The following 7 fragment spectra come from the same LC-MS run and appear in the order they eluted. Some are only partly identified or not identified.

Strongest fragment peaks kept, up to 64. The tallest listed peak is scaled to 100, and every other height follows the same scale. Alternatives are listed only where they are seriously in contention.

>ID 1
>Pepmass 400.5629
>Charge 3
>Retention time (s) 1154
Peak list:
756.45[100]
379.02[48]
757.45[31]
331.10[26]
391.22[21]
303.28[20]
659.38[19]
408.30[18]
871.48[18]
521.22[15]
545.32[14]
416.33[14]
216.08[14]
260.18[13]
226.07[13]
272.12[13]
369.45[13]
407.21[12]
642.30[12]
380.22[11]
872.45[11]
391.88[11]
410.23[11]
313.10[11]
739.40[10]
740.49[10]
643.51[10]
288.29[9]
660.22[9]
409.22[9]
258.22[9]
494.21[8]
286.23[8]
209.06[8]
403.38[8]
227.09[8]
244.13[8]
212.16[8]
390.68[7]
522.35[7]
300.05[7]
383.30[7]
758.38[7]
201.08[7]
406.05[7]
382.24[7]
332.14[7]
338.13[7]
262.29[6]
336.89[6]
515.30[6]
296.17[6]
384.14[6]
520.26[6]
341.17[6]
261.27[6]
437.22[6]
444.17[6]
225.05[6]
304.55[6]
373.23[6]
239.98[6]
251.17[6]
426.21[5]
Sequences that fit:
  LLTDESPRLR, 45%
Neutral mass: 1198.667 Da
Fragment ions:
288.29: y2
379.02: b7++
659.38: b6
660.22: b6 isotope
756.45: b7

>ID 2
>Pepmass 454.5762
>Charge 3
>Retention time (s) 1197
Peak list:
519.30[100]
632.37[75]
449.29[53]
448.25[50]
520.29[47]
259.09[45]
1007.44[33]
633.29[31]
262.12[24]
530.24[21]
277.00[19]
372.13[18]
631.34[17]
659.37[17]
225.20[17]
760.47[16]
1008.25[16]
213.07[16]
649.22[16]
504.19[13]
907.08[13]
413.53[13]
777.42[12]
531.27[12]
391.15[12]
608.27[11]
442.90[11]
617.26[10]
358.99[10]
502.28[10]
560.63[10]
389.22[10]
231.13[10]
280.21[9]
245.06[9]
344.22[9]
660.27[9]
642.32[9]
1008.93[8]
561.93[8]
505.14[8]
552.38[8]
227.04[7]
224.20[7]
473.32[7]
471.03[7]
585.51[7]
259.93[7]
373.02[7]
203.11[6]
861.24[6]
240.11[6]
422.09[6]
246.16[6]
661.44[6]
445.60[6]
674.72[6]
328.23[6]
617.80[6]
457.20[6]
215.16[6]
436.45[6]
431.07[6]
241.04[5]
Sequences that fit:
  KLITEKEEEDK, 99%
Calculated mass: 1360.7086 Da
Error: -1.3 ppm
Intensity explained: 26%
Cleavages seen: 7 of 10
Neutral mass: 1360.707 Da
Fragment ions:
224.20: b2-H2O
225.20: b2-NH3
245.06: y2-NH3
262.12: y2
389.22: y6++
391.15: y3
448.25: p-H2O+++
502.28: y4-H2O
504.19: y8++
560.63: y9++
608.27: b10++ or y10-H2O++
617.26: y10++
649.22: y5
777.42: y6
1007.44: y8
1008.25: y8 isotope

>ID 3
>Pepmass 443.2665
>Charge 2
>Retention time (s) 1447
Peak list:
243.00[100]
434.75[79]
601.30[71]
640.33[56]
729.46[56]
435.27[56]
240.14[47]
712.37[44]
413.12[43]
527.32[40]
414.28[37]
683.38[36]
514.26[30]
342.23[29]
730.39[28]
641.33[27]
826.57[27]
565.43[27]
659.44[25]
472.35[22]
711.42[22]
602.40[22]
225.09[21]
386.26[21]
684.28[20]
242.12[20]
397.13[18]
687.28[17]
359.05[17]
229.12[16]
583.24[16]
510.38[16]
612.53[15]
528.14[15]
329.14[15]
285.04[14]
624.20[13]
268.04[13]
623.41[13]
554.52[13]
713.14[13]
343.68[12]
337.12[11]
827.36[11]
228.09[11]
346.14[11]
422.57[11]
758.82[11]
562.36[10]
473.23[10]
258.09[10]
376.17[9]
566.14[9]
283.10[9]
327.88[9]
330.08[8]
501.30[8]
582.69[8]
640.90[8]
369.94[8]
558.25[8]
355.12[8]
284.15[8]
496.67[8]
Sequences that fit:
  RQELLAR, 95%
Calculated mass: 884.5192 Da
Error: -0.8 ppm
Intensity explained: 36%
Cleavages seen: 6 of 6
From protein: 8-amino-7-oxononanoate synthase (MZB10.8, Q9SS82)
Species: Arabidopsis thaliana
Neutral mass: 884.518 Da
Fragment ions:
229.12: y2-NH3
285.04: b2
342.23: y3-NH3
386.26: a3
397.13: b3-NH3
434.75: p-H2O++
472.35: y4
527.32: b4
528.14: b4 isotope
601.30: y5
602.40: y5 isotope
623.41: b5-NH3
640.33: b5
711.42: b6
729.46: y6
730.39: y6 isotope

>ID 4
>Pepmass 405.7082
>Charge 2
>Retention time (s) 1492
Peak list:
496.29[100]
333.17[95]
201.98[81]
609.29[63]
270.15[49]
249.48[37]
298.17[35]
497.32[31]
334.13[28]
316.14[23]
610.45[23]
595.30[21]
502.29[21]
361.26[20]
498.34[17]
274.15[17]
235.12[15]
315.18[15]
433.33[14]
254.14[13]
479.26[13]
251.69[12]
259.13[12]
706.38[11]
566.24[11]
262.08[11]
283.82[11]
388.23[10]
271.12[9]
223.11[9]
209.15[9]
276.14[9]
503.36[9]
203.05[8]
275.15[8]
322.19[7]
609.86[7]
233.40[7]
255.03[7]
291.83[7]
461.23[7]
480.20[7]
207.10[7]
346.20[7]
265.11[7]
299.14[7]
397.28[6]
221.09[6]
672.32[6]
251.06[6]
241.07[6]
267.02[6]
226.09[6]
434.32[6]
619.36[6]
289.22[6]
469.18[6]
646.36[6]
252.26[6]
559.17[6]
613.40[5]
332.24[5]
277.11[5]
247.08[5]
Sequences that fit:
  SNLYGTR, 70%
Neutral mass: 809.402 Da
Fragment ions:
201.98: b2
259.13: y2-NH3
276.14: y2
298.17: b3-NH3
315.18: b3
316.14: y3-NH3
333.17: y3
461.23: b4-NH3
479.26: y4-NH3
496.29: y4
497.32: y4 isotope
609.29: y5
706.38: y6-NH3

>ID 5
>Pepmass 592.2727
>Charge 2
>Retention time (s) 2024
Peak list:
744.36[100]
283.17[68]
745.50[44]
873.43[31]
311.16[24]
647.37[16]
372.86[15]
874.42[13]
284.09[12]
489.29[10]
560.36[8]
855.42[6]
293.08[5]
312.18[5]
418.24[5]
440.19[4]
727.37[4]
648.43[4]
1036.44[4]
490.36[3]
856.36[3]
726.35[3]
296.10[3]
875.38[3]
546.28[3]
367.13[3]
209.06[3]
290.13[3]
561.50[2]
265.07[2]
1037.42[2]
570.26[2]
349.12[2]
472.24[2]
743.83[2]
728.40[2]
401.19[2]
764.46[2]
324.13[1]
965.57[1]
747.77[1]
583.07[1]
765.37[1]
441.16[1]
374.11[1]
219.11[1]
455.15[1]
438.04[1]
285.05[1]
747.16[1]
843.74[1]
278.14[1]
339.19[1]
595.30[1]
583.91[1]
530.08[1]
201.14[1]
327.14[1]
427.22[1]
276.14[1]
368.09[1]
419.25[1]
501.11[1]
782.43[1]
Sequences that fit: none found
Neutral mass: 1182.531 Da

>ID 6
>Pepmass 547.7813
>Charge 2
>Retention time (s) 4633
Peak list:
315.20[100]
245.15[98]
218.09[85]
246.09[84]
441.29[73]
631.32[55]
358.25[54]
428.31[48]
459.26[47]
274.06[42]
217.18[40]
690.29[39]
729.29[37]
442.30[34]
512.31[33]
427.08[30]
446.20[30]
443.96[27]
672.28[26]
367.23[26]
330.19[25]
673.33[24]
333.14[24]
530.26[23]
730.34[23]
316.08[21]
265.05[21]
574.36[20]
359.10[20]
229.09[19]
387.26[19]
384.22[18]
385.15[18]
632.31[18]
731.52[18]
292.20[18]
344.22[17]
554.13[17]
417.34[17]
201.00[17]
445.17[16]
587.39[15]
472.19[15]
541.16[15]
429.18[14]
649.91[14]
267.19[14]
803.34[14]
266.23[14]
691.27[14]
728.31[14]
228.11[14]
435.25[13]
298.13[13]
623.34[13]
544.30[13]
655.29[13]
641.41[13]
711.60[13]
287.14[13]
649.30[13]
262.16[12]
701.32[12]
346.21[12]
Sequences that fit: unidentified
Neutral mass: 1093.548 Da

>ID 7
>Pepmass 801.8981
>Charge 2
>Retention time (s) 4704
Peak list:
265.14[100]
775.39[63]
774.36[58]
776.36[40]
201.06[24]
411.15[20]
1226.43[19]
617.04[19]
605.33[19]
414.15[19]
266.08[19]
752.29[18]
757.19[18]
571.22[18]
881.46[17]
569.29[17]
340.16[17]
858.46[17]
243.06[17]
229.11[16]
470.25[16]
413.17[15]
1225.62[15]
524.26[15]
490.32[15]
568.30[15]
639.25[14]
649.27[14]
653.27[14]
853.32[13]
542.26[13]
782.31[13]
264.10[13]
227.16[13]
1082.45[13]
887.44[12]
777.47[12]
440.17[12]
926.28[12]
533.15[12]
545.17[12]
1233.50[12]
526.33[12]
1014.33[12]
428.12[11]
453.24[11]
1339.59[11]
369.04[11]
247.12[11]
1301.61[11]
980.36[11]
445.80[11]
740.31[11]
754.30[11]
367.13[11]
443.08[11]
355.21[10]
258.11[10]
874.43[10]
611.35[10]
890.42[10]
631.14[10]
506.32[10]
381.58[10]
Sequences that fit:
  LDPSPELEEASGIFV, 90%
Calculated mass: 1601.7825 Da
Error: -0.5 ppm
Intensity explained: 22%
Cleavages seen: 7 of 14
Neutral mass: 1601.782 Da
Fragment ions:
201.06: a2
229.11: b2
247.12: y2-H2O
265.14: y2
413.17: b4
611.35: a6
639.25: b6
752.29: b7
881.46: b8
1225.62: b12

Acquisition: Sample organism: Arabidopsis thaliana. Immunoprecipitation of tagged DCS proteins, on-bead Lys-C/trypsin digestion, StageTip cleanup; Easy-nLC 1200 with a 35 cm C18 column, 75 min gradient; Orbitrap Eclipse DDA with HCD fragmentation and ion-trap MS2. The sample: genotype: DCS6 overexpression (YFP tag); treatment: immunoprecipitation bait DCS6 (YFP tag). Digestion protease: trypsin. Fragmented by HCD. Fragment tolerance: 0.5 m/z.